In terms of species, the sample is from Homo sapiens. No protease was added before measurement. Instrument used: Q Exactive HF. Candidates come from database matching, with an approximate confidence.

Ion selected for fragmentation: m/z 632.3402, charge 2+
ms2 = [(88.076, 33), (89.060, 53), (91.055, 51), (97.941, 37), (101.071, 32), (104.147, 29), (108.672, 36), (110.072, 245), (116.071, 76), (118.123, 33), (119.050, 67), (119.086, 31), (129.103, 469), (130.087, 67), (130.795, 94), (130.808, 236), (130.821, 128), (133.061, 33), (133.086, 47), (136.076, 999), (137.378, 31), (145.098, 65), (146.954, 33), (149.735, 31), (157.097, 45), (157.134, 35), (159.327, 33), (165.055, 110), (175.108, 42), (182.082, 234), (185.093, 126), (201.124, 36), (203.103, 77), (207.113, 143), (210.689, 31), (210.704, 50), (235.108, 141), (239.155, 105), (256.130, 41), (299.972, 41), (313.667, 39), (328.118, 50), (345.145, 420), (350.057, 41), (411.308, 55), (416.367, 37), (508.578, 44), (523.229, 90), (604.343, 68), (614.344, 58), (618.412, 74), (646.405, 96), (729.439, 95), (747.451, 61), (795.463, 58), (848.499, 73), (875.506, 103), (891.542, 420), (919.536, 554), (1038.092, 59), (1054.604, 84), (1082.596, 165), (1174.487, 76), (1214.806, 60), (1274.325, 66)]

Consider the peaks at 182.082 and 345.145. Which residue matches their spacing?
Gap: 163.063 | Match: tyrosine (Y) | Residue mass: 163.063

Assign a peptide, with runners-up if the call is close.
- RFKTITTAYY [99%]

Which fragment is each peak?
136.076 [imm Y], 182.082 [y1], 345.145 [y2], 618.412 [a5], 646.405 [b5], 729.439 [b6-18], 747.451 [b6], 848.499 [b7], 891.542 [a8], 919.536 [b8], 1054.604 [a9], 1082.596 [b9]

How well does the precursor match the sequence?
-0.1 ppm, based on a calculated m/z of 632.3402.

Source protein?
Ras-related protein Rab-13 (RAB13, P51153), residues 69 to 78.

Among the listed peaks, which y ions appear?
y1 and y2.

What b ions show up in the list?
b5, b6, b7, b8 and b9.